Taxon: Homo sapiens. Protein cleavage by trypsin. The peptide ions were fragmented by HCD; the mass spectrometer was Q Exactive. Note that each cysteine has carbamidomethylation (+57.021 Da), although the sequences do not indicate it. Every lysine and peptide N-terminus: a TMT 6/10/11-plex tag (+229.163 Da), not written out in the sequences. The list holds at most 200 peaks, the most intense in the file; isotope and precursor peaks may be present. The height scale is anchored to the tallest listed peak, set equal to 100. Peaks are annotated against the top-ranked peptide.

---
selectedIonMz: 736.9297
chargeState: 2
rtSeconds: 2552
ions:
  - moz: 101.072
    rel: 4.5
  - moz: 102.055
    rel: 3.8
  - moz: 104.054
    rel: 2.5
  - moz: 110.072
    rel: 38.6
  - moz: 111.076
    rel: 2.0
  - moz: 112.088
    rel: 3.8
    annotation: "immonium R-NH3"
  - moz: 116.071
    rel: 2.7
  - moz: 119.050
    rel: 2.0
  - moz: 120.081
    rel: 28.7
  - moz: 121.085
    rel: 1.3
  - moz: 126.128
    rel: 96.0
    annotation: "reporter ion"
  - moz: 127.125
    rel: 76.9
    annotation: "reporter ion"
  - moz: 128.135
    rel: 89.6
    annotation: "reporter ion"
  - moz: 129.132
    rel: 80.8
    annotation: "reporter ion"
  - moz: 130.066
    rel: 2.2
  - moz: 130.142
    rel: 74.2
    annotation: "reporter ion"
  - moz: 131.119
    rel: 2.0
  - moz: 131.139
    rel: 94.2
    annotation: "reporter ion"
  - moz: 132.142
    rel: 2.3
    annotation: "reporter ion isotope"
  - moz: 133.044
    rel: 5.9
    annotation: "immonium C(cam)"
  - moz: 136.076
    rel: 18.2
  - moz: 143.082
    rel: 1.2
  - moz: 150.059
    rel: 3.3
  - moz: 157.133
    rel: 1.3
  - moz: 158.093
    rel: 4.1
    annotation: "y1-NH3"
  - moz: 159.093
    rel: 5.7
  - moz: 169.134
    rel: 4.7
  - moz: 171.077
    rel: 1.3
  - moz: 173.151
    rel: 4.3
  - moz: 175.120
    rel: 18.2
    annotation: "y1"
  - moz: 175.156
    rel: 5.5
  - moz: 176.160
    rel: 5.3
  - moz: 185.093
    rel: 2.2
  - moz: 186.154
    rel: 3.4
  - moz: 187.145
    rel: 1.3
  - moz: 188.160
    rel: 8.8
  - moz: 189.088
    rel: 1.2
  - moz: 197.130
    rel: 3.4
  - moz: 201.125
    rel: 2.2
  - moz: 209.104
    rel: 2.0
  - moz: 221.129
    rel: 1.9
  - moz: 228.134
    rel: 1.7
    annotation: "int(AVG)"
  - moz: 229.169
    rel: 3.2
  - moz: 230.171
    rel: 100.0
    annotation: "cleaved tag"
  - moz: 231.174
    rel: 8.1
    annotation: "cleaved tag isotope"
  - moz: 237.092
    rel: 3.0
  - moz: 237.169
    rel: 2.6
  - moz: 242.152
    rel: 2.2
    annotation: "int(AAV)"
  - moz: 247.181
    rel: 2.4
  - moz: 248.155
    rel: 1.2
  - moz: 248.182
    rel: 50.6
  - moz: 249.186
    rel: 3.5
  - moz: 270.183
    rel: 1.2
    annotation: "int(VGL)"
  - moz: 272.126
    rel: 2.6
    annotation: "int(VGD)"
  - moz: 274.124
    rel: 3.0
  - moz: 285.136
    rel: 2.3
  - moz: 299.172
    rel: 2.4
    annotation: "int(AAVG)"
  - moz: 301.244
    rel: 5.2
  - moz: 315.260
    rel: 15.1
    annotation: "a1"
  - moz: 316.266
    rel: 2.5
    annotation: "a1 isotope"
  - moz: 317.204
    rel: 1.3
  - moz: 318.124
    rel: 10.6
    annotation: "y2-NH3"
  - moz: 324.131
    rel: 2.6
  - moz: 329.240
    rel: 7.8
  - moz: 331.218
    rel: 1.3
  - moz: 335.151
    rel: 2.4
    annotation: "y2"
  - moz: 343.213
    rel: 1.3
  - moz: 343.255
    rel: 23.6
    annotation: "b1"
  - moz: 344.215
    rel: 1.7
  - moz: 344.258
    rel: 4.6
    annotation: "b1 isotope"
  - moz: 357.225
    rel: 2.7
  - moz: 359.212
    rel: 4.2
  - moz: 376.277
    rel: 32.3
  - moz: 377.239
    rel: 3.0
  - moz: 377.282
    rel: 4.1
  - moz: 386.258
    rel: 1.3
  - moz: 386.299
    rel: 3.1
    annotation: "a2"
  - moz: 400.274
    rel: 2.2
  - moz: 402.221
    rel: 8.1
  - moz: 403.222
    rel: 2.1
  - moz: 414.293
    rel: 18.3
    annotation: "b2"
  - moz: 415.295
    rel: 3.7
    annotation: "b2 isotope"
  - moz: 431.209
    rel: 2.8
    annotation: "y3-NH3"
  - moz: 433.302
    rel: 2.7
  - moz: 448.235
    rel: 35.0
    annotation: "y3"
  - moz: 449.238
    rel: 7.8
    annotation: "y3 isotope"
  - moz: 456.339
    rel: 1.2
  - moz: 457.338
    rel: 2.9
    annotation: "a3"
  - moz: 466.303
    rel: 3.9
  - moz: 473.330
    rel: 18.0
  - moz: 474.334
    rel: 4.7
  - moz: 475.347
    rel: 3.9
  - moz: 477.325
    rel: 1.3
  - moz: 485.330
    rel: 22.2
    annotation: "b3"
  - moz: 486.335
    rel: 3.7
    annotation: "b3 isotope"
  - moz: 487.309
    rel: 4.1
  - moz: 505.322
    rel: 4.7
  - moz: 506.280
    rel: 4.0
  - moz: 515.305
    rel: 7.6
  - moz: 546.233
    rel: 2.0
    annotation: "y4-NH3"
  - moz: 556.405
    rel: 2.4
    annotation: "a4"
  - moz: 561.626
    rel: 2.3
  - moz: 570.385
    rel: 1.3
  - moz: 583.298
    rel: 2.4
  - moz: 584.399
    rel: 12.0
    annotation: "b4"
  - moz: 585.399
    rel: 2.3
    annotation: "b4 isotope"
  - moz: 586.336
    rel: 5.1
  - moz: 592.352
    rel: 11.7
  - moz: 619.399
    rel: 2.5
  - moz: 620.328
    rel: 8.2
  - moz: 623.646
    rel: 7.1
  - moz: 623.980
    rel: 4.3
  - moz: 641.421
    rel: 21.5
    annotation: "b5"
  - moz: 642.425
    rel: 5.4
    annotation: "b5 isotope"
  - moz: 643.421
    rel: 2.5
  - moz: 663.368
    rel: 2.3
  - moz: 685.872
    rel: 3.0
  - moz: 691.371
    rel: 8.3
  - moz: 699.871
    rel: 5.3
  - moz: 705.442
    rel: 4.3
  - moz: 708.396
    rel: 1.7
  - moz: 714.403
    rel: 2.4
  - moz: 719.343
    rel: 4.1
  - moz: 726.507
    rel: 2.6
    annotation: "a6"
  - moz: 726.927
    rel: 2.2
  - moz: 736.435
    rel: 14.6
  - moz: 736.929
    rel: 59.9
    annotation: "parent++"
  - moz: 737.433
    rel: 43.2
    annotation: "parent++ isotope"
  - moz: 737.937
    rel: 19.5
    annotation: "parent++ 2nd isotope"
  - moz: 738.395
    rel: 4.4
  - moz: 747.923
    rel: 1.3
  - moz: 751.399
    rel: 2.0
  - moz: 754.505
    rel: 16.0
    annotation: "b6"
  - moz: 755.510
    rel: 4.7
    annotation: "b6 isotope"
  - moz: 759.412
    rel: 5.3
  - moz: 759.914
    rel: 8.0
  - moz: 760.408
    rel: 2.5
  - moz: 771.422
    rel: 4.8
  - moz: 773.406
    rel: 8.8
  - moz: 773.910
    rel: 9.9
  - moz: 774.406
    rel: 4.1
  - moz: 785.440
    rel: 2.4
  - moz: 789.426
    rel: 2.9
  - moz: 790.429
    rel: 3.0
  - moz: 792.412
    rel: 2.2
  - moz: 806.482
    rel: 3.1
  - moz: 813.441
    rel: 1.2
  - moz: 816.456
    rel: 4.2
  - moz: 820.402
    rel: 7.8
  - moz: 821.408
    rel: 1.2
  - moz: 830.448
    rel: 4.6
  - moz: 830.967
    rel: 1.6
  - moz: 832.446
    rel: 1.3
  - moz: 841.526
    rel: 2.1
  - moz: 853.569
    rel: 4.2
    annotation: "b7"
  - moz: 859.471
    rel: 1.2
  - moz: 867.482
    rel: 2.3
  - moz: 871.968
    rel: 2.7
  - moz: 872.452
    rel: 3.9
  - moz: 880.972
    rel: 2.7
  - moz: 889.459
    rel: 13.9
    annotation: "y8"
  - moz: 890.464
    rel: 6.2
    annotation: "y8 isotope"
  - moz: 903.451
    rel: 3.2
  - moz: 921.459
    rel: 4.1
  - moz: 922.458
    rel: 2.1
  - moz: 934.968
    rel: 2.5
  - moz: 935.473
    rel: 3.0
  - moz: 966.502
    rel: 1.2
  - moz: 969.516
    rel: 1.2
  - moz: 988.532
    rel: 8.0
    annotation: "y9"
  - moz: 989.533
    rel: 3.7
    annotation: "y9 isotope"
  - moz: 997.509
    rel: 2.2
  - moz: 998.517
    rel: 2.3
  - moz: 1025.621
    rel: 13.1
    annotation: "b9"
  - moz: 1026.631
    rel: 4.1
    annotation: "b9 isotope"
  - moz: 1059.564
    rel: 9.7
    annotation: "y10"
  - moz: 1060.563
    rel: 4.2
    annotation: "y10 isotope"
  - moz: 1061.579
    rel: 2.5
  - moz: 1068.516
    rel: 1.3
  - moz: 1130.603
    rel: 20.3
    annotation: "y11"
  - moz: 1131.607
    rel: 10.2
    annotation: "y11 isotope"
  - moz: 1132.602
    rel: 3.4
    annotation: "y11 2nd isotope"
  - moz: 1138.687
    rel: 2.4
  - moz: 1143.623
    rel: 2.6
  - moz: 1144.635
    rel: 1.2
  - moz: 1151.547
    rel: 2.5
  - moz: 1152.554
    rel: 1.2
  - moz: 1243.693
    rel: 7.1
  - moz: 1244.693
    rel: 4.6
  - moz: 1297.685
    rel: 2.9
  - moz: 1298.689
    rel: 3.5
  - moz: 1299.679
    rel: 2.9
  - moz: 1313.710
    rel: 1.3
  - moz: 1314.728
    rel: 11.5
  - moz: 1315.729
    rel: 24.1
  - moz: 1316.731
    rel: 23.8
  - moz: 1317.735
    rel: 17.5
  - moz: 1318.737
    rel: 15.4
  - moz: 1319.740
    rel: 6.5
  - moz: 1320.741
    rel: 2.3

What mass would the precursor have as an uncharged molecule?
Neutral mass = 2 × (m/z − 1.00728) = 1471.845 Da.

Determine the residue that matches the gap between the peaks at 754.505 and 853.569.
The gap equals 99.064 and corresponds to valine (V), which has a residue mass of 99.068.

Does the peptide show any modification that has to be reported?
Negative.

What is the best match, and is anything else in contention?
1) LAAVGLVGDLCR (99%)

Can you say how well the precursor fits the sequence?
Using the theoretical m/z of 736.9265, one obtains an error of +4.4 ppm.